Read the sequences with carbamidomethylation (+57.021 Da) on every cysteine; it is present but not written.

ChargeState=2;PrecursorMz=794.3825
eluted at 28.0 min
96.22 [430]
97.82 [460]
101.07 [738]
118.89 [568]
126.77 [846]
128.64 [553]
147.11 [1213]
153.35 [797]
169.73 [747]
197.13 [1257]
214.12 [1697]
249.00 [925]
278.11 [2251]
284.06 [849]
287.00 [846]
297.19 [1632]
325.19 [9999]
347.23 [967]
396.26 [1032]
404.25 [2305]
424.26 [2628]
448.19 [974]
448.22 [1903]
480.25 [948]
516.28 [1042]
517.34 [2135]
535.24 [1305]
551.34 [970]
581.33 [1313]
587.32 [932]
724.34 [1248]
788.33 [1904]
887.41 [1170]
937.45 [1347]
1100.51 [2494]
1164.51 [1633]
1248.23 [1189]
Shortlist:
1) [Delta:H(2)C(2)]-IGQVYNVGGHNEM[Oxidation]K [0.85]
Modified residues: an acetaldehyde adduct on the N-terminus and oxidation on M13
Theoretical neutral mass: 1586.7511 Da
Explained intensity: 63%
Source protein: dTDP-glucose 4,6-dehydratase (rfbB, A0A2G8IC57)
Location: 253-266
Peak assignments: imm. Q 101.07, y1 147.11, b2 197.13, int(NV) 214.12, int(YN) 278.11, a3 297.19, b3 325.19, a4 396.26, b4 424.26, int(GQVY) 448.22, b5 587.32, y7-CH4SO 724.34, y7 788.33, y8 887.41, y9-CH4SO 937.45, y10-CH4SO 1100.51, y10 1164.51

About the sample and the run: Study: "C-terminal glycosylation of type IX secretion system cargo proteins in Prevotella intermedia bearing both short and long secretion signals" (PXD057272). Species sampled: Prevotella intermedia ATCC 25611 = DSM 20706. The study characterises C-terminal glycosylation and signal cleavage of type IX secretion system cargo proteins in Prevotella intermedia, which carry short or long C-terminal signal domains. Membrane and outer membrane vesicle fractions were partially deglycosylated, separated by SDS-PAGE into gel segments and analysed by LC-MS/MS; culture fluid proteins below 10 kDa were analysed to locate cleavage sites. Sample conditions: strain: ATCC 25611; medium: brain-heart infusion and tryptic soy broth with hemin, vitamin K and cysteine; time: 24 h growth. Digestion enzyme: trypsin. Data were collected on Orbitrap Fusion Lumos.